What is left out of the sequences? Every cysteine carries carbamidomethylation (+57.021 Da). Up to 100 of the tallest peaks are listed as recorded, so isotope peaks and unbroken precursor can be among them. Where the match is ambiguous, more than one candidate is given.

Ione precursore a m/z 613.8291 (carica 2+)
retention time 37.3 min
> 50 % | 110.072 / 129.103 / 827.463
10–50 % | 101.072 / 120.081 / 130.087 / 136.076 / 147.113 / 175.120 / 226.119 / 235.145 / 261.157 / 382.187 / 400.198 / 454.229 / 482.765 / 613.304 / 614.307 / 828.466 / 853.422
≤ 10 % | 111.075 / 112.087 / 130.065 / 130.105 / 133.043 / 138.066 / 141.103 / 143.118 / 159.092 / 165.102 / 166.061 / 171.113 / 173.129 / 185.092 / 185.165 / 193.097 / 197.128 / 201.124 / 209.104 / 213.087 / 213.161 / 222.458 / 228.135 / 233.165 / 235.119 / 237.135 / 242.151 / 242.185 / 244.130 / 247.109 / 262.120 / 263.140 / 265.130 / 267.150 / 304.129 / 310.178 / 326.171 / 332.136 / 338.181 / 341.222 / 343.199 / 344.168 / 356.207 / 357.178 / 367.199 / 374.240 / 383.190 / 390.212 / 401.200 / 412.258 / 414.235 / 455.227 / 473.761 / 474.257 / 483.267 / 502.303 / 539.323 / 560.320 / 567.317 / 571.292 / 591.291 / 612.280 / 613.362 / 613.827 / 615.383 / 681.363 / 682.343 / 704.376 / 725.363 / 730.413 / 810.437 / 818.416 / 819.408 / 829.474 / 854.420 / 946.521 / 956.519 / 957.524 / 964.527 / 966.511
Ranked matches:
#1 YVHPDLQLNK (very high)
PTMs: none
Formula: C56H87N15O16
Error: -1.5 ppm
Protein match: 2-Hydroxyacid oxidase 2 (HAO2, Q9NYQ3)
Position in protein: 130-139
Taxon: Homo sapiens
Measured neutral mass: 1225.644 Da
Explained peaks:
- immonium Q, 101.072
- immonium H, 110.072
- immonium H iso1, 111.075
- y1-18, 129.103
- y1-17, 130.087
- y1-18 iso1, 130.105
- immonium Y, 136.076
- y1, 147.113
- PD-28 internal, 185.092
- PD internal, 213.087
- LN internal, 228.135
- HP internal, 235.119
- a2, 235.145
- VH internal, 237.135
- LQ internal, 242.151
- y2-17, 244.130
- y2, 261.157
- b2, 263.140
- PDL internal, 326.171
- DLQ internal, 357.178
- y3, 374.240
- b3-18, 382.187
- b3-18 iso1, 383.190
- b3, 400.198
- b3 iso1, 401.200
- y7^2, 414.235
- PDLQ internal, 454.229
- y8-18^2, 473.761
- y8^2, 482.765
- y8^2 iso1, 483.267
- y4, 502.303
- PDLQL internal, 567.317
- PDLQLN internal, 681.363
- b6, 725.363
- y6, 730.413
- y7-17, 810.437
- y7, 827.463
- y7 iso1, 828.466
- y7 iso2, 829.474
- b7, 853.422
- b7 iso1, 854.420
- y8-18, 946.521
- y8, 964.527
- b8, 966.511

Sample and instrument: Material from Homo sapiens was analysed. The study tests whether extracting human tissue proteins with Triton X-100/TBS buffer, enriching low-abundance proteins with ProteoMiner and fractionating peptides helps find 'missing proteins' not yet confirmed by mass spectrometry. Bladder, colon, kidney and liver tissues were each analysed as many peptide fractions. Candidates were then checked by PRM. The sample: material: liver tissue; method: LC-MS/MS, Q Exactive HF. The method of fragmentation was HCD.